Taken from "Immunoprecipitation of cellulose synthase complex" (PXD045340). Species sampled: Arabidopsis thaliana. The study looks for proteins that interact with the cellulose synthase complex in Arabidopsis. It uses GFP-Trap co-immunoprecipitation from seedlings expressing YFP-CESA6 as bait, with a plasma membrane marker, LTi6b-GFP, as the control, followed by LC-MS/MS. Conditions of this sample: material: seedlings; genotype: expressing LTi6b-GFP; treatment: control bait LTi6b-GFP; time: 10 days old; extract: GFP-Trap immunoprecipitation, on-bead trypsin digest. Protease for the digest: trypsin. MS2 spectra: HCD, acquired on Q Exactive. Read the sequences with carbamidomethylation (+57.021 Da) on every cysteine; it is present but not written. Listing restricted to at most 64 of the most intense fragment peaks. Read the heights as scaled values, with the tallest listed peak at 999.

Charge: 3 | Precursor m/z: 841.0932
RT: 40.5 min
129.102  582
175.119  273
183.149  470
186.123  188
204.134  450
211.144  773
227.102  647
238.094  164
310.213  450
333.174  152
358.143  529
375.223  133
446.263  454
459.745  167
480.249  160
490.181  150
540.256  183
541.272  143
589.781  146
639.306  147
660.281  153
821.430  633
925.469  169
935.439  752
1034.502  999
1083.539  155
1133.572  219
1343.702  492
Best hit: (+43.01)-GHKIENVPEMPLVVSDSAEAVEK
How sure: 0.35
Neutral mass: 2520.258 Da
Peak identities:
m/z 375.223: y3
m/z 446.263: y4
m/z 935.439: y9
m/z 1034.502: y10
m/z 1133.572: y11
m/z 1343.702: y13
m/z 238.094: b2
m/z 821.430: b7
m/z 459.745: b8++
m/z 589.781: b10++
m/z 129.102: y1-H2O
m/z 183.149: internal PL-CO
m/z 211.144: internal PL
m/z 227.102: internal PE
m/z 310.213: internal PLV
m/z 358.143: internal PEM